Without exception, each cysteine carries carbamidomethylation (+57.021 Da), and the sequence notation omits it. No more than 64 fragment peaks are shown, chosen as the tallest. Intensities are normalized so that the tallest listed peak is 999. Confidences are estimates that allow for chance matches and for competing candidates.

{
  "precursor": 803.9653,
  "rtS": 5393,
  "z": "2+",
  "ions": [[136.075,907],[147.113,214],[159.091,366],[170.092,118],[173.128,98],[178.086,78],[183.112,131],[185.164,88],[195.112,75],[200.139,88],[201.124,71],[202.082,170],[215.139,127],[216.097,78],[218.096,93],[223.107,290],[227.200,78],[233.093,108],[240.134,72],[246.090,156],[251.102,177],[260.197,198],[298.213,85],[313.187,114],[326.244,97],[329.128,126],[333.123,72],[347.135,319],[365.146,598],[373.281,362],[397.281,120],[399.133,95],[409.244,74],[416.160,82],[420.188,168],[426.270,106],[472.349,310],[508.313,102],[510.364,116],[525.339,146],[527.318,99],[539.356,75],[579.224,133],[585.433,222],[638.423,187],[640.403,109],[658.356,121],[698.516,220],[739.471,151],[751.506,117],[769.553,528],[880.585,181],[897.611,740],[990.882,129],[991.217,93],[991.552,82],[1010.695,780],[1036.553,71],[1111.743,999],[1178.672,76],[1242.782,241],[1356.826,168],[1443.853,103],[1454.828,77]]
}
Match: YSNMTLQALLVLLK
Estimated confidence: high, 99%
Chemical formula: C74H127N17O20S | Precursor mass error: -0.2 ppm | Explained intensity: 71% | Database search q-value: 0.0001
Annotation: 1111.74 y10, 136.08 immonium Y, 1010.70 y9, 897.61 y8, 365.15 b3, 769.55 y7, 373.28 y3, 347.14 b3-H2O, 472.35 y4, 223.11 a2, 1242.78 y11, 585.43 y5, 698.52 y6, 147.11 y1, 260.20 y2, 880.59 y8-NH3, 251.10 b2, 202.08 int(SN), 1356.83 y12, 246.09 int(NM), 579.22 b5-H2O, 215.14 int(TL), 397.28 int(ALLV), 313.19 int(LQA), 233.09 b2-H2O, 426.27 int(LQAL), 1443.85 y13, 326.24 int(LLV), 218.10 int(NM-CO), 298.21 int(ALL), 333.12 int(SNM)

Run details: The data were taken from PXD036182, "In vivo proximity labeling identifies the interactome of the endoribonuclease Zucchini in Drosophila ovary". The sample derives from Drosophila melanogaster. TurboID proximity labeling in Drosophila ovaries was used to map the proximal proteome of the piRNA biogenesis endoribonuclease Zucchini (Zuc). Biotinylated peptides from ovaries expressing Zuc-TurboID were compared with a control TurboID construct, here a nuclear export signal (NES) TurboID. Experimental condition: material: ovary; genotype: transgenic Zucchini-TurboID; treatment: bait: Zucchini-TurboID; extract: streptavidin-enriched biotinylated peptides. enzyme=trypsin. Instrument: Orbitrap Eclipse (fragmentation by HCD).